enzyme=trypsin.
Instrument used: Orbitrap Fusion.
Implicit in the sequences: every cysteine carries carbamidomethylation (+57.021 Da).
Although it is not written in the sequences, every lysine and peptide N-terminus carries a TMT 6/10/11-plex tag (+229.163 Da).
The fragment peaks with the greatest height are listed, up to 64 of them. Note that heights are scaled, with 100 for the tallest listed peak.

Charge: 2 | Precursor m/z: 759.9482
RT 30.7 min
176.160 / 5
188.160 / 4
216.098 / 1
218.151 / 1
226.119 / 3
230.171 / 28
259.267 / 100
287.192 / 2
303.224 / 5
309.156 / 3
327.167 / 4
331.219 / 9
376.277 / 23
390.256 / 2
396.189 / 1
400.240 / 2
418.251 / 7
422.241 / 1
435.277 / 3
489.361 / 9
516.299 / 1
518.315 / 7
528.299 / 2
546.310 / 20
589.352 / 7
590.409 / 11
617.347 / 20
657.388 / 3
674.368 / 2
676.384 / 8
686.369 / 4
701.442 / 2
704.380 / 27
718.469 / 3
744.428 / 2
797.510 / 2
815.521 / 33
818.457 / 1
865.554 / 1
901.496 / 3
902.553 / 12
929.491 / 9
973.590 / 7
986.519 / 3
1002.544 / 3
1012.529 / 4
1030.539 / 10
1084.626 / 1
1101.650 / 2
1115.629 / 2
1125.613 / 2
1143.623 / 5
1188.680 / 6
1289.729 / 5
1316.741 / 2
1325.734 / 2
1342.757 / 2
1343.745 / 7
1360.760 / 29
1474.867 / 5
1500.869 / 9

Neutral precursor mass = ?
Computed: 1517.882 Da. Method: (m/z − 1.00728) × 2.

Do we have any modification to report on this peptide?
No modifications to list.

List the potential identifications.
TSQASPQTIK 0.99

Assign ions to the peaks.
376.277 y1, 489.361 y2, 590.409 y3, 718.469 y4, 815.521 y5, 902.553 y6, 973.590 y7, 1101.650 y8, 1188.680 y9, 331.219 b1, 418.251 b2, 546.310 b3, 617.347 b4, 704.380 b5, 929.491 b7, 1030.539 b8, 1143.623 b9, 701.442 y4-NH3, 797.510 y5-H2O, 1084.626 y8-NH3, 400.240 b2-H2O, 528.299 b3-H2O, 686.369 b5-H2O, 1012.529 b8-H2O, 1125.613 b9-H2O, 303.224 a1, 390.256 a2, 518.315 a3, 589.352 a4, 676.384 a5, 901.496 a7, 1002.544 a8, 1115.629 a9, 216.098 SQ internal, 226.119 PQ internal, 309.156 PQT-H2O internal, 327.167 PQT internal, 230.171 tag ion